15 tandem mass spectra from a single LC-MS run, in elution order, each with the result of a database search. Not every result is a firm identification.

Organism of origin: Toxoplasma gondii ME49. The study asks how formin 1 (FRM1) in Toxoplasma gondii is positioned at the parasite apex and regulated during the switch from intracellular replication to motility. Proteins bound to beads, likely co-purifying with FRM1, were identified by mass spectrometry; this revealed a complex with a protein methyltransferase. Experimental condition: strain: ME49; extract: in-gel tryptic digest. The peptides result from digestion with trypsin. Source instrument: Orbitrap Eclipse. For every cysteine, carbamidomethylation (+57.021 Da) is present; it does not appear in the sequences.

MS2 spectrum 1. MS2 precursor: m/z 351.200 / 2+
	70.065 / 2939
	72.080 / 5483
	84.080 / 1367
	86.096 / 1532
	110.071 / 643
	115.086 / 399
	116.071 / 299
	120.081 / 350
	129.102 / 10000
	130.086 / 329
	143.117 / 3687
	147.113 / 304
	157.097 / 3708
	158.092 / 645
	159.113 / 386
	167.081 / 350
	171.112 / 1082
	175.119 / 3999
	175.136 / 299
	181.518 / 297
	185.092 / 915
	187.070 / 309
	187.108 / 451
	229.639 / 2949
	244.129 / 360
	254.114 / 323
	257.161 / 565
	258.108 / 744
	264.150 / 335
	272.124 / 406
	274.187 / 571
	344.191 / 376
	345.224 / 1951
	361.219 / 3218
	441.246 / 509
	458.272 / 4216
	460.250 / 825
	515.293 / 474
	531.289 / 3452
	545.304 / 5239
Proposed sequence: GVSPSVR (prob. 0.85)
Fragment ions:
imm. P	70.065
imm. V	72.080
a2	129.102
b2	157.097
y1-NH3	158.092
internal-VS-CO	159.113
internal-SP-H2O	167.081
y1	175.119
internal-SP	185.092
internal-VS	187.108
y4^2	229.639
b3	244.129
internal-SPS-H2O	254.114
y2-NH3	257.161
y5-H2O^2	264.150
internal-SPS	272.124
y2	274.187
y3-NH3	344.191
y3	361.219
y4-NH3	441.246
y4	458.272
y5	545.304

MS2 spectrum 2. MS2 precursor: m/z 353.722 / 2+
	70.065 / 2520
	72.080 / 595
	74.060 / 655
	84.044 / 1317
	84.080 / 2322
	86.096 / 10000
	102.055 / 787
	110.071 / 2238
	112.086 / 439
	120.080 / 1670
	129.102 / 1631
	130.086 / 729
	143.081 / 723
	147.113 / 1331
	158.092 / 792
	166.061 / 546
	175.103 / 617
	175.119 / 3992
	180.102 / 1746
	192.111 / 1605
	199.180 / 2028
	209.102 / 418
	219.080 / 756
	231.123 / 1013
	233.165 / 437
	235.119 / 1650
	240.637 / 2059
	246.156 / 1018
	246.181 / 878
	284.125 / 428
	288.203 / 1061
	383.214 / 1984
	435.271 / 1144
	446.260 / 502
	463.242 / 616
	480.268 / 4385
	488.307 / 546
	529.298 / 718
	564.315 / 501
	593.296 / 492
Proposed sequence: not identified

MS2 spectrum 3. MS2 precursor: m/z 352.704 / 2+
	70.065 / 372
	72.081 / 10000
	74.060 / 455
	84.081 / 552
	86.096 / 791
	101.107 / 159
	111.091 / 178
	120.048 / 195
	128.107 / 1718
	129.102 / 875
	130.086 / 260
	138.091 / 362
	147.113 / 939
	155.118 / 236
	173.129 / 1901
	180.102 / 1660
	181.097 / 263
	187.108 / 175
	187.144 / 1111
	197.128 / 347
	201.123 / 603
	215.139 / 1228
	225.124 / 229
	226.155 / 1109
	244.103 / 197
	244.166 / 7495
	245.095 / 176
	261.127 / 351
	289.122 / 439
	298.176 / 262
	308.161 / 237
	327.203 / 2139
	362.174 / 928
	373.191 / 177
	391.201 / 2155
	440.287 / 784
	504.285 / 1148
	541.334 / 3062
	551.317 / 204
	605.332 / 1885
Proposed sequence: no reliable match

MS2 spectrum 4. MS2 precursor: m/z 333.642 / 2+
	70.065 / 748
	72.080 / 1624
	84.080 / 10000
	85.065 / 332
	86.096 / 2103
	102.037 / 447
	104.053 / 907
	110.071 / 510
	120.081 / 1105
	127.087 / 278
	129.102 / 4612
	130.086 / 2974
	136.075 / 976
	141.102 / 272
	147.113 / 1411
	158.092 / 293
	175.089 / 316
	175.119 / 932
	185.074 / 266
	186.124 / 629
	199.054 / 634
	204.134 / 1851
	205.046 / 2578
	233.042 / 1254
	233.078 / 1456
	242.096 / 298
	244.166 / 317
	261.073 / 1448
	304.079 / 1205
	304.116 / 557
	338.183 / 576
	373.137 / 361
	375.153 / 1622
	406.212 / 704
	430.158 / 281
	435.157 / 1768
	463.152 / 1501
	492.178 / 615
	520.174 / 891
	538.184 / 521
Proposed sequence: none found

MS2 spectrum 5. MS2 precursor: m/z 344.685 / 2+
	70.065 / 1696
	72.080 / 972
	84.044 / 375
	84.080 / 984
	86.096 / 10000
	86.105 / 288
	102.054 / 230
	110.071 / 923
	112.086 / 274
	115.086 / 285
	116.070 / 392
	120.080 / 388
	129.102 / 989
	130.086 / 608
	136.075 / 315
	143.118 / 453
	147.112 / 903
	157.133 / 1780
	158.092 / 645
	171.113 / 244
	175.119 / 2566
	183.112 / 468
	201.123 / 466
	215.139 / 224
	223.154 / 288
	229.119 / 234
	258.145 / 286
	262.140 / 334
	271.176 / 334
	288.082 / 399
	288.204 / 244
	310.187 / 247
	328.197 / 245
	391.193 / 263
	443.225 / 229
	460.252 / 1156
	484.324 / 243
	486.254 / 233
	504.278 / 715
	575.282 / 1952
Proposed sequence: no peptide assigned

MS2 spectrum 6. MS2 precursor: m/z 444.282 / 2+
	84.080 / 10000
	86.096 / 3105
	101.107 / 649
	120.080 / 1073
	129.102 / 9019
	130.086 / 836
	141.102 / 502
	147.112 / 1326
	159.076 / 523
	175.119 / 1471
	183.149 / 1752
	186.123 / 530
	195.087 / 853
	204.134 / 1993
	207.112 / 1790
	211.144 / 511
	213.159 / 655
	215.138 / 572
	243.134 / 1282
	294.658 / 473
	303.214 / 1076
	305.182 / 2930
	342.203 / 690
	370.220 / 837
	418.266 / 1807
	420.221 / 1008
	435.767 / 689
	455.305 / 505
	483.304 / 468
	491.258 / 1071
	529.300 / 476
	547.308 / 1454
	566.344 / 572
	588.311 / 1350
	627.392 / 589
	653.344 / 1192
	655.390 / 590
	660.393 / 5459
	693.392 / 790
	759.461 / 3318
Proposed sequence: KVSAELLK (prob. 0.75)
Fragment ions:
imm. K-NH3	84.080
imm. L/I	86.096
a1	101.107
y1-H2O	129.102
y1-NH3	130.086
y1	147.112
b2-NH3	211.144
precursor-NH3^2	435.767
y6	660.393
y7	759.461
Likely also present: RVNLTASPASSAR, charge 3, m/z 443.91; its peaks: y1 175.119, b3 370.220, y4 420.221, b4 483.304, y5 491.258, y6 588.311, b6 655.390

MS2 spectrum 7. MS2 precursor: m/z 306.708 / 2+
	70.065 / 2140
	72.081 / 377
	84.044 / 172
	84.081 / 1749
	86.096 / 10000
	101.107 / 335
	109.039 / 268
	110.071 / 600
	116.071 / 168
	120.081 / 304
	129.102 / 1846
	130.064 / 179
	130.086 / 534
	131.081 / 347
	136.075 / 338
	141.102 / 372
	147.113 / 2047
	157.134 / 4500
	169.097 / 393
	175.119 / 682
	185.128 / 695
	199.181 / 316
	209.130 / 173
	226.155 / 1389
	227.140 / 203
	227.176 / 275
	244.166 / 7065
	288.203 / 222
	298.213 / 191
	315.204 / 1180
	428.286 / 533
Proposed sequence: no confident match

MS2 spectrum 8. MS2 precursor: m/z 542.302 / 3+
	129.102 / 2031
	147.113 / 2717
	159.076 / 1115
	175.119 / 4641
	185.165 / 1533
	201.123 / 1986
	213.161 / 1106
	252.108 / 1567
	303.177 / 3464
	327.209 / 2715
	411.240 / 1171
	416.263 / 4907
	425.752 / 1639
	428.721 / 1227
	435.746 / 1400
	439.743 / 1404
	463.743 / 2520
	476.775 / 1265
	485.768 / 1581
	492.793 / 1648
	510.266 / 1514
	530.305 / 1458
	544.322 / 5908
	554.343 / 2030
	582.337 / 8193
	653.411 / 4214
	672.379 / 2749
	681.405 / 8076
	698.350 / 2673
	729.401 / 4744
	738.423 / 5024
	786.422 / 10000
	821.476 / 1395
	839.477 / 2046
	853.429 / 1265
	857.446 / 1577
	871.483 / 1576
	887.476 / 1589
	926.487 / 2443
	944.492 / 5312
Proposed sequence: VGRPTAVGTGGQQLQR (prob. 0.90)
Fragment ions:
a2	129.102
internal-GT	159.076
y1	175.119
y2	303.177
b9-H2O^2	411.240
y3	416.263
b10-H2O^2	439.743
y9-H2O^2	463.743
y4	544.322
a6	554.343
b6	582.337
a7	653.411
y5	672.379
b7	681.405
y6	729.401
b8	738.423
y7	786.422
b9	839.477
y8	887.476
y9-H2O	926.487
y9	944.492

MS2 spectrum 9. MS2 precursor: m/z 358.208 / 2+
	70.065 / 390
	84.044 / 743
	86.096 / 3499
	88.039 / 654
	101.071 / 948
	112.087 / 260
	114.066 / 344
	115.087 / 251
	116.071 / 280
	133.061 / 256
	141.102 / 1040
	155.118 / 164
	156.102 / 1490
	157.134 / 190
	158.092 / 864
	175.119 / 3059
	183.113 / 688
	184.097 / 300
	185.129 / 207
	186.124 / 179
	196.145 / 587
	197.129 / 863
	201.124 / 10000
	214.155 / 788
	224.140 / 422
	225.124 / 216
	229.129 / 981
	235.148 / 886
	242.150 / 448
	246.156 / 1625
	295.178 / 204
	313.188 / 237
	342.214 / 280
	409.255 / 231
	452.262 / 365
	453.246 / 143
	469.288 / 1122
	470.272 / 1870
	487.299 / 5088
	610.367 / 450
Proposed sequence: DIVAAAR (prob. 0.35); else DLVAAAR (prob. 0.10)
Leucine and isoleucine cannot be told apart here.
Fragment ions (top candidate):
imm. L/I	86.096
a1	88.039
imm. R-NH3	112.087
y1-NH3	158.092
y1	175.119
a2	201.124
y2-NH3	229.129
internal-VAA	242.150
y2	246.156
internal-VAAA	313.188
y5-NH3	470.272
y5	487.299

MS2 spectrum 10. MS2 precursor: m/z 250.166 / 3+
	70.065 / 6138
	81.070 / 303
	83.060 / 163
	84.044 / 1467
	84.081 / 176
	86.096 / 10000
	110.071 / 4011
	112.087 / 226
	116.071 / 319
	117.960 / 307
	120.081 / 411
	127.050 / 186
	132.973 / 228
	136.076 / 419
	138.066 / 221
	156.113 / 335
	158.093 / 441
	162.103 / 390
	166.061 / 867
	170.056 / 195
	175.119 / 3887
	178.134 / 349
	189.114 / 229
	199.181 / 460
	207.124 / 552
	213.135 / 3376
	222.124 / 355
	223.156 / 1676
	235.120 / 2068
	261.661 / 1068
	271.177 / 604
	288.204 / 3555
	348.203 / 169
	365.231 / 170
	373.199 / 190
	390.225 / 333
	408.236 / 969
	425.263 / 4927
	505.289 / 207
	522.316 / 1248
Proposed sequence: unknown

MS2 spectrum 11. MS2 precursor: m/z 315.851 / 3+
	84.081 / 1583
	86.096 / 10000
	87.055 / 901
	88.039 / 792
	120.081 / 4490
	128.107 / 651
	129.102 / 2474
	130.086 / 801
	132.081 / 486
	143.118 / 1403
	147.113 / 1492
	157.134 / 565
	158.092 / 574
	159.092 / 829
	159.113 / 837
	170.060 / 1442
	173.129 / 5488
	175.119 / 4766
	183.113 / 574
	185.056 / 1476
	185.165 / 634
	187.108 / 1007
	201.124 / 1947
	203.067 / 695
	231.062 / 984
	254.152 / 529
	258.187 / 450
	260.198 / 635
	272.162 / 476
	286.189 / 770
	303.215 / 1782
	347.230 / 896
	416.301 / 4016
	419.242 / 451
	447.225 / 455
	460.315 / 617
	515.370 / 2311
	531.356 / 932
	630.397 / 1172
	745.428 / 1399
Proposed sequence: ALSTAVGQAK (prob. 0.40)
Fragment ions:
imm. K-NH3	84.081
imm. L/I	86.096
y1-H2O	129.102
y1-NH3	130.086
y1	147.113
a2	157.134
y2-NH3	201.124
b3-H2O	254.152
b3	272.162

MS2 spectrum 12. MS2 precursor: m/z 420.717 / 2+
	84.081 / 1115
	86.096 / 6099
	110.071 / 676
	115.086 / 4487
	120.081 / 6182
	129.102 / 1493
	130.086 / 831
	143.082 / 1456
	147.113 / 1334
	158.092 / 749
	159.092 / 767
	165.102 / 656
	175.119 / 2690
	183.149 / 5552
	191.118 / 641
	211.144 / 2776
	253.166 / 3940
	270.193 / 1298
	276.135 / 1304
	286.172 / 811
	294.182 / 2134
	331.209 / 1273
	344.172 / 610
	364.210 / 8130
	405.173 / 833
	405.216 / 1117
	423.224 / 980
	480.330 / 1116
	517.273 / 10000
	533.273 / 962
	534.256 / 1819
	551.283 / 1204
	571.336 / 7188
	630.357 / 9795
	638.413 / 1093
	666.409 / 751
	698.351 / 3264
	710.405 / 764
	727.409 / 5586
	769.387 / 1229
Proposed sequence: AAFQEFK (prob. 0.98)
Fragment ions:
imm. K-NH3	84.081
a2	115.086
imm. F	120.081
y1-H2O	129.102
y1-NH3	130.086
b2	143.082
y1	147.113
y2	294.182
y3-H2O	405.216
y3	423.224
y4-H2O	533.273
y4-NH3	534.256
y4	551.283
y5	698.351
y6	769.387

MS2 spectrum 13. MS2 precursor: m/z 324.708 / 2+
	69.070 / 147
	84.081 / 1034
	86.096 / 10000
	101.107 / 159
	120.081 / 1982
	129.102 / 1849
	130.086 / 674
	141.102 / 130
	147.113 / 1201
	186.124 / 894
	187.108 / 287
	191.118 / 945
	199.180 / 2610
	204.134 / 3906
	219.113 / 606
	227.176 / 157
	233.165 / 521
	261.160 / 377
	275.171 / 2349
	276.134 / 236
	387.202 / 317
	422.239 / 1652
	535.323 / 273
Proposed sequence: no peptide assigned

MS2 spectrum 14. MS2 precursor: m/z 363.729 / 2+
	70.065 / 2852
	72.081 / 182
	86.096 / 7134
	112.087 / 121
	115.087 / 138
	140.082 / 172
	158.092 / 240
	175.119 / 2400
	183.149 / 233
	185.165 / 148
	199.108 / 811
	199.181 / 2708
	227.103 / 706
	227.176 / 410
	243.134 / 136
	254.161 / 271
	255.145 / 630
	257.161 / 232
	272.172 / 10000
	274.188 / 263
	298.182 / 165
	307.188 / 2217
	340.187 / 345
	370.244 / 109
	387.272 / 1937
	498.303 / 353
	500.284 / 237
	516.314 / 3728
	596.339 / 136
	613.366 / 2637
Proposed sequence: no peptide assigned

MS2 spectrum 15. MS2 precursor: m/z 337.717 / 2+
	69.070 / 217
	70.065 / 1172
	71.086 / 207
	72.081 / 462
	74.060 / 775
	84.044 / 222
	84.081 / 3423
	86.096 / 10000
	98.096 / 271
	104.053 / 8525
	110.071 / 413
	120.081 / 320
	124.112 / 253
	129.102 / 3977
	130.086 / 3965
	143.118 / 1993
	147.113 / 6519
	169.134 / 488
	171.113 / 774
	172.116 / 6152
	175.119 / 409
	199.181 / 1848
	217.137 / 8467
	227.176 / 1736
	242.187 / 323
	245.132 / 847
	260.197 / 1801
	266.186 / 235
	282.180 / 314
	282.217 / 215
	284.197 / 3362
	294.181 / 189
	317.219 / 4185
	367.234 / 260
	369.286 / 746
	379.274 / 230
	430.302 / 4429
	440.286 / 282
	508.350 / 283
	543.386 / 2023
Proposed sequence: no peptide assigned